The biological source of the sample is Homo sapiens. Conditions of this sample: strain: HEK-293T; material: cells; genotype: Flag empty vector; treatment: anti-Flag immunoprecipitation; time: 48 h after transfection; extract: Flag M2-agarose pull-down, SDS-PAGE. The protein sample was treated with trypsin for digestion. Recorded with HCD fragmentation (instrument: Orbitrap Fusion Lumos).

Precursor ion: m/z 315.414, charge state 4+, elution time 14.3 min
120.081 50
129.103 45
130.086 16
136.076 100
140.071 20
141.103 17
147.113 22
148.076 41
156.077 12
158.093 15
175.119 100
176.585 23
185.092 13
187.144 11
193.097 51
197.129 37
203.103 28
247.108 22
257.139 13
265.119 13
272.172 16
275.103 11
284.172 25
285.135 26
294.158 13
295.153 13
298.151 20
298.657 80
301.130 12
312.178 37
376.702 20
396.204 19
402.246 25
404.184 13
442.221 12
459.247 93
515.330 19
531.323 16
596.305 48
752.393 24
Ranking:
- LTEYGVHFHR (firm)
Modifications: none
Chemical formula: C58H83N17O15
Monoisotopic mass: 1257.6255 Da
Explained intensity: 58%
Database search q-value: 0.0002
Order not shown by the fragments: L1-Y4, G5-V6
Fragment annotation:
120.081 50 imm(F)
129.103 45 ?
130.086 16 ?
136.076 100 imm(Y)
140.071 20 ?
141.103 17 ?
147.113 22 ?
148.076 41 ?
156.077 12 ?
158.093 15 y1-NH3
175.119 100 y1
176.585 23 ?
185.092 13 ?
187.144 11 a2
193.097 51 ?
197.129 37 b2-H2O
203.103 28 ?
247.108 22 ?
257.139 13 int(HF-CO)
265.119 13 ?
272.172 16 ?
275.103 11 ?
284.172 25 ?
285.135 26 int(HF)
294.158 13 int(GVH)
295.153 13 y2-NH3
298.151 20 ?
298.657 80 y4++
301.130 12 ?
312.178 37 y2
376.702 20 y6++
396.204 19 ?
402.246 25 ?
404.184 13 ?
442.221 12 y3-NH3
459.247 93 y3
515.330 19 ?
531.323 16 ?
596.305 48 y4
752.393 24 y6